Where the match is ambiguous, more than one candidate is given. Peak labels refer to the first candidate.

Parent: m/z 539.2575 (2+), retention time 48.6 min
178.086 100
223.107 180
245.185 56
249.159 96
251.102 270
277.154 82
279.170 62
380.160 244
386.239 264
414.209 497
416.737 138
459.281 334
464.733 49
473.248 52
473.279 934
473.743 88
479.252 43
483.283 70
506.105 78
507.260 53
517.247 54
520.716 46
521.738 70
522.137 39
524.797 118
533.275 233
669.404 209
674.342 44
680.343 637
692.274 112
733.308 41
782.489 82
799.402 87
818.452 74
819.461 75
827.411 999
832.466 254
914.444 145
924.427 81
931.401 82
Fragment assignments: a2 at 223.107, b2 at 251.102, b3-18 at 380.160, y4 at 386.239, y7^2+ at 414.209, parent-64^2+ at 507.260, y5 at 533.275, y6 at 680.343, b5 at 692.274, y7 at 827.411, y8 at 914.444, b8 at 931.401
Assignment: YSFFM[Oxidation]PAAK [near certain]
Formula: C52H72N10O13S | Monoisotopic mass: 1076.5001 Da | Matched intensity: 52% | Cleavages seen: 6 of 8 | Taxon: Homo sapiens | Residues whose order the peaks leave open: P6-A8

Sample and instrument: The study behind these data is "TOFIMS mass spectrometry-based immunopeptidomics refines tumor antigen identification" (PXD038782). This sample is of Homo sapiens origin. Sample details: extract: HLA ligand immunoaffinity purification; method: Orbitrap Fusion Lumos DDA. These are peptides measured without any protease digest. Precursors were fragmented using CID.